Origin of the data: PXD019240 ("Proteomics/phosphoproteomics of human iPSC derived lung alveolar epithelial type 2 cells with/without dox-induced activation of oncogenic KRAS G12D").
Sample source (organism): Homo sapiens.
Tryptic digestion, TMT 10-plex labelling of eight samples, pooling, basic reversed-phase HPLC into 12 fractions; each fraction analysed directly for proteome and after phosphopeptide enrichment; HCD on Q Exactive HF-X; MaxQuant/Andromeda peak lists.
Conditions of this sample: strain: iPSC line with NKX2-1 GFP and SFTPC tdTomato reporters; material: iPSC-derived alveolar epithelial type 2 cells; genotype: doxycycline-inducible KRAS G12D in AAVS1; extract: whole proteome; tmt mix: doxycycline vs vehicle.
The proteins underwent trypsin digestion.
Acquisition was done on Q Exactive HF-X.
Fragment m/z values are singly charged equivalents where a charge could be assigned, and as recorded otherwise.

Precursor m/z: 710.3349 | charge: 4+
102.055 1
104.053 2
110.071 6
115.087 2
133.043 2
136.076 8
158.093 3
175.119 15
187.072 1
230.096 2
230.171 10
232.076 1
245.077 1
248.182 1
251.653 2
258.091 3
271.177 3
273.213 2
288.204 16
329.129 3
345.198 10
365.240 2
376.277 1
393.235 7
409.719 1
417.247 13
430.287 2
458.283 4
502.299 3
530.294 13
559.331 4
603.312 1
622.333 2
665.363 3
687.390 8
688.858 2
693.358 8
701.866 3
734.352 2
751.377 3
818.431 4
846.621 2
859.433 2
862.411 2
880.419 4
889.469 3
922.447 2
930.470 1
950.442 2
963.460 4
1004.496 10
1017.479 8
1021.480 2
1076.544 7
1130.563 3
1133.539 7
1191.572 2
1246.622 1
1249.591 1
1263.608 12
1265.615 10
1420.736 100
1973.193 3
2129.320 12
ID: (tmt)-YHYPC(cam)AIDADC(cam)LLHEENFSVR (0.99)
Modified residues: a TMT 6/10/11-plex tag on the N-terminus, carbamidomethylation on C5 and carbamidomethylation on C11 | Monoisotopic mass: 2837.3104 Da | Backbone bonds with an ion: 12 of 20 | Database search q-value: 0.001 | Species: Homo sapiens | Measured neutral mass: 2837.310 Da
Peaks accounted for:
- Imm-E, 102.055
- Imm-H, 110.071
- Imm-C(cam), 133.043
- Imm-Y, 136.076
- y1-NH3, 158.093
- y1, 175.119
- tag ion, 230.171
- PC(cam)A internal, 329.129
- a1, 365.240
- b1, 393.235
- a2, 502.299
- b2, 530.294
- y5, 622.333
- a3, 665.363
- b3, 693.358
- y6-NH3, 734.352
- y6, 751.377
- y7-H2O, 862.411
- y7, 880.419
- a5, 922.447
- b5, 950.442
- y8, 1017.479
- b6, 1021.480
- y9, 1130.563
- b8, 1249.591